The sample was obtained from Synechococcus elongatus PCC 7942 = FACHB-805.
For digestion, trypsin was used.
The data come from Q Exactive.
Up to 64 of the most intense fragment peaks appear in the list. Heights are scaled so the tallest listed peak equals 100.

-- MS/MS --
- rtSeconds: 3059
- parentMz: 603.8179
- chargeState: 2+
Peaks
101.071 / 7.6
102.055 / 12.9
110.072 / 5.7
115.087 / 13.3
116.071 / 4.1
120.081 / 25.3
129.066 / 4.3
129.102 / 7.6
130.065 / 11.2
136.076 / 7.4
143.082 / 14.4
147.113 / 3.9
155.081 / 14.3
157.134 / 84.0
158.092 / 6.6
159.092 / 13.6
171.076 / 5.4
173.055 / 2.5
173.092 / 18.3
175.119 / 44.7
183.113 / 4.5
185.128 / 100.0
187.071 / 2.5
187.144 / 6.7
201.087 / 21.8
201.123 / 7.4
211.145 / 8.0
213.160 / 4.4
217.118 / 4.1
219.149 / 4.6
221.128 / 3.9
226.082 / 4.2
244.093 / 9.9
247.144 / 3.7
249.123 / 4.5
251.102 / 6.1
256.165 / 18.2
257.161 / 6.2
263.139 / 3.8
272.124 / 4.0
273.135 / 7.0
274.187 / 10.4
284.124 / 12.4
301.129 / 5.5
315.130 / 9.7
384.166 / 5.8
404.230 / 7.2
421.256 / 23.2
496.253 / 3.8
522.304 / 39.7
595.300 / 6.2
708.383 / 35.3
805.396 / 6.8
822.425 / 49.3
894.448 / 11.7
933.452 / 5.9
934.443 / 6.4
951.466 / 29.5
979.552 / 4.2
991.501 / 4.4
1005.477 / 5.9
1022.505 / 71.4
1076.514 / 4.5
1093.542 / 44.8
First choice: IAAENWTFVR - confident
Mass error: +1.6 ppm
Backbone bonds with an ion: 9 of 9
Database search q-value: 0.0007
Protein match: Photosystem II protein PsbQ (Synpcc7942_1678, Q31ML1)
Location: 94-103
Order not shown by the fragments: none
Peaks accounted for:
- 102.055: imm(E)
- 115.087: int(AA-CO)
- 120.081: imm(F)
- 143.082: int(AA)
- 157.134: a2
- 158.092: y1-NH3
- 159.092: imm(W)
- 173.092: int(AE-CO)
- 175.119: y1
- 185.128: b2
- 201.087: int(AE)
- 219.149: int(FV-CO)
- 221.128: int(TF-CO)
- 226.082: int(EN-H2O)
- 244.093: int(EN)
- 247.144: int(FV)
- 249.123: int(TF)
- 256.165: b3
- 257.161: y2-NH3
- 272.124: int(AAE)
- 273.135: int(NW-CO)
- 274.187: y2
- 301.129: int(NW)
- 315.130: int(AEN)
- 404.230: y3-NH3
- 421.256: y3
- 522.304: y4
- 595.300: precursor-NH3^2
- 708.383: y5
- 805.396: y6-NH3
- 822.425: y6
- 933.452: b8
- 934.443: y7-NH3
- 951.466: y7
- 1005.477: y8-NH3
- 1022.505: y8
- 1076.514: y9-NH3
- 1093.542: y9